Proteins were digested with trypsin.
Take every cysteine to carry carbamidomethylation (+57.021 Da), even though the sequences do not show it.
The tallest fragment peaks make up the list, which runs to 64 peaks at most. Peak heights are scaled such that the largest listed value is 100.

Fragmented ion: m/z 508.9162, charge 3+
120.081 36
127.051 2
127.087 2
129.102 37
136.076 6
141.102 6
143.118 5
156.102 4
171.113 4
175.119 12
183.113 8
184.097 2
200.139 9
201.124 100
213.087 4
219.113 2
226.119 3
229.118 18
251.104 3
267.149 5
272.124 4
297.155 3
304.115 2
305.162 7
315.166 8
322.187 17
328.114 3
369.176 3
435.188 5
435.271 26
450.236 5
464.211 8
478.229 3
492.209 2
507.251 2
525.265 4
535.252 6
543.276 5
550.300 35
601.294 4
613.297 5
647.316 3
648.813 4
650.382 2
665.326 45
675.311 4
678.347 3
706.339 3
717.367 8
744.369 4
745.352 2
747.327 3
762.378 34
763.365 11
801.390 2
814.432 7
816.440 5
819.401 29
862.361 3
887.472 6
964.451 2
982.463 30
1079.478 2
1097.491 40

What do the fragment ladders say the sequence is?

The precursor's neutral mass is 1523.727 Da, given m/z 508.9162 and charge 3+.

The y series goes from the C-terminus, and its starting value is water plus a proton (19.018):
y1 175.119: +156.101 = R
y2 322.187: +147.068 = F
y3 435.271: +113.084 = L/I
y4 550.300: +115.029 = D
y5 665.326: +115.026 = D
y6 762.378: +97.052 = P
y7 819.401: +57.023 = G
y8 982.463: +163.062 = Y
y9 1097.491: +115.028 = D
Final y -> MH+: 427.24 = unidentified residues

From the N-terminus, the b series, with one proton (1.007) as its origin:
b2 229.118: +228.111 = a gap that fits D + L/I, or E + V, or M + P (order open)
b? 543.276: +314.158 = a gap that fits K + W (order open)
b? 706.339: +163.063 = Y
b? 763.365: +57.026 = G

Across the two ladders, b 229.118 to the complement of y 1097.491: 199.13 = a gap that fits A + K (order open)

Sequence with mass gaps: <228.111><199.13>DYGPDDLFR. I and L are not distinguished.

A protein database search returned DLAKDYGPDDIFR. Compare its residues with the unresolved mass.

- DL: calculated 228.111, observed 228.111
- AK: calculated 199.132, observed 199.13
Calculated mass 1523.726 Da; observed 1523.727 Da.

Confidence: 0.99
What each peak is: immonium F at 120.081 | immonium Y at 136.076 | y1 at 175.119 | internal AK at 200.139 | a2 at 201.124 | internal PD at 213.087 | b2 at 229.118 | y2-NH3 at 305.162 | internal AKD at 315.166 | y2 at 322.187 | internal PDD at 328.114 | y3 at 435.271 | internal KDYG at 464.211 | internal AKDY at 478.229 | b5-H2O at 525.265 | b5 at 543.276 | y4 at 550.300 | y10²⁺ at 613.297 | y5-H2O at 647.316 | y11²⁺ at 648.813 | y5 at 665.326 | a6 at 678.347 | b6 at 706.339 | y6-H2O at 744.369 | b7-H2O at 745.352 | y6 at 762.378 | b7 at 763.365 | y7-H2O at 801.390 | y7 at 819.401 | y8-H2O at 964.451 | y8 at 982.463 | y9-H2O at 1079.478 | y9 at 1097.491